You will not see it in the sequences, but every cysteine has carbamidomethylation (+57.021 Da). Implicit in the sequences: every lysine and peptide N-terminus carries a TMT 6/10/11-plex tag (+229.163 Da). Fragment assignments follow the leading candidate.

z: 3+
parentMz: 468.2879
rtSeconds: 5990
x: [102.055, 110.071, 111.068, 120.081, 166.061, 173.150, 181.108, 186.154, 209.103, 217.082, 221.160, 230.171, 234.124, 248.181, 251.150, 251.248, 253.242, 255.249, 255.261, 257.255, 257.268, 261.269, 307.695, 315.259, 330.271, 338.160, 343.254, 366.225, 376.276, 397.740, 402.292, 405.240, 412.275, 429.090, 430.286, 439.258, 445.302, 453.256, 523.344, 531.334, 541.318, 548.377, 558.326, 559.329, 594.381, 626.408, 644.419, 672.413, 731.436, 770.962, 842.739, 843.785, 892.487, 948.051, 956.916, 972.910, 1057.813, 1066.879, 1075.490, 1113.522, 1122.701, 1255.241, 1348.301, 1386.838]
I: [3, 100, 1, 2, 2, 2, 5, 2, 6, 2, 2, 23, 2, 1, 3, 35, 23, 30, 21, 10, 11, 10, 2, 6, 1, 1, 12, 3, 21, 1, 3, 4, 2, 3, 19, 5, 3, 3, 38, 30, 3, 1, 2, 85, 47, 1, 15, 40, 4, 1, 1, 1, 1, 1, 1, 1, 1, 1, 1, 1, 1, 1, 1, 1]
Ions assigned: y1 +K at 376.276, y2 +F at 523.344, y3 +A at 594.381, y4 +H at 731.436, y4^2 at 366.225, b1 +L at 343.254, b2 +S at 430.286, b3 +E at 559.329, b4 +L at 672.413, b5^2 +H at 405.240, b2-18 at 412.275, b3-18 at 541.318, a1 at 315.259, a2 at 402.292, a3 at 531.334, a4 at 644.419, int. HA-28 at 181.108, int. HA at 209.103, int. SE at 217.082, int. LH at 251.150, imm. E at 102.055, imm. H at 110.071, imm. F at 120.081, tag ion at 230.171
Candidate: LSELHAFK
Confidence in the match: near certain, 99%
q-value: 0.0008
Observed mass: 1401.842 Da
Residues whose order the peaks leave open: none

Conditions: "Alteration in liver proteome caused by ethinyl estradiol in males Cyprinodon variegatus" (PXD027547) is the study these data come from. Biological source: Cyprinodon variegatus. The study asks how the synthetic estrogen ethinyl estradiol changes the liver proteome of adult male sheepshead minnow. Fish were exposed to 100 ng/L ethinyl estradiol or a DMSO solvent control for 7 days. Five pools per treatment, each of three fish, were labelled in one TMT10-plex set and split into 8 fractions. Conditions of this sample: run type: fraction series; material: liver; sex: male; TMT mix: 5 ethinyl estradiol 100 ng/L pools and 5 solvent control (DMSO) pools; time: 7 days exposure. Digest: trypsin. The instrument used was LTQ Orbitrap Elite.